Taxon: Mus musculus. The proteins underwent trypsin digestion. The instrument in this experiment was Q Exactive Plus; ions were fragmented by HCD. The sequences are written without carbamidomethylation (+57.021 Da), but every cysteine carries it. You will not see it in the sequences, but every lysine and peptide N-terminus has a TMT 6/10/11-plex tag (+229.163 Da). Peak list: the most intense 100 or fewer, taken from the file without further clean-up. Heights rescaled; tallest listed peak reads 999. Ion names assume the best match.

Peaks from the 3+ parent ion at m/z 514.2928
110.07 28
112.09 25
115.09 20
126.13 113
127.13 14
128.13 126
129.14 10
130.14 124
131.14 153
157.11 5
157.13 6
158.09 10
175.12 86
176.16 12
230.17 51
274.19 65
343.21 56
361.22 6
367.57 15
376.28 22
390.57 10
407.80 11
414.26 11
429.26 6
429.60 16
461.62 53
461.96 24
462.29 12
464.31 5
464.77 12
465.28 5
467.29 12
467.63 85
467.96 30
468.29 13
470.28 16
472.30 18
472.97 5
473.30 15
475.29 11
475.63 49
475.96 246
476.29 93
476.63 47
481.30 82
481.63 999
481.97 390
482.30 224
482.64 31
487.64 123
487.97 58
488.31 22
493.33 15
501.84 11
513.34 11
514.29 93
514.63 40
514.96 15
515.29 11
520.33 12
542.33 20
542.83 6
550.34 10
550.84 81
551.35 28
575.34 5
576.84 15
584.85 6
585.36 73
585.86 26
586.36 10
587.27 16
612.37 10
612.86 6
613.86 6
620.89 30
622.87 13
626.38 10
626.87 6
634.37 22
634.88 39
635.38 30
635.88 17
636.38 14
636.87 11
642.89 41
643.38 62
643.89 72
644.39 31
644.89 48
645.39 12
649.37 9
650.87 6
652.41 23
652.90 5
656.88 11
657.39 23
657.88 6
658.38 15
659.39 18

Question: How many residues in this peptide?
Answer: Its length is 8 residues.

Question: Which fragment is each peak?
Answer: 175.12 -> y1 +R | 274.19 -> y2 +V | 493.33 -> b4++ | 550.84 -> b5++ +D | 157.11 -> y1-H2O | 158.09 -> y1-NH3 | 343.21 -> y3-H3PO4 | 587.27 -> y5-H3PO4 | 542.33 -> b5-NH3++ | 585.36 -> b6-H3PO4++ | 634.88 -> b7-H3PO4++ | 481.63 -> precursor-H3PO4+++ | 514.29 -> precursor+++ | 112.09 -> imm R-NH3 | 230.17 -> intact tag | 126.13 -> reporter | 127.13 -> reporter | 128.13 -> reporter | 129.14 -> reporter | 130.14 -> reporter | 131.14 -> reporter | 481.97 -> precursor-H3PO4+++ iso1 | 482.30 -> precursor-H3PO4+++ iso2 | 482.64 -> precursor-H3PO4+++ iso3 | 514.63 -> precursor+++ iso1 | 514.96 -> precursor+++ iso2 | 542.83 -> b5-NH3++ iso1 | 551.35 -> b5++ iso1 | 585.86 -> b6-H3PO4++ iso1 | 586.36 -> b6-H3PO4++ iso2

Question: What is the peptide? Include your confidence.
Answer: LKREDS[Phospho]VR
Assignment confidence: 99%

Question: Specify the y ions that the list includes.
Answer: y1 and y2.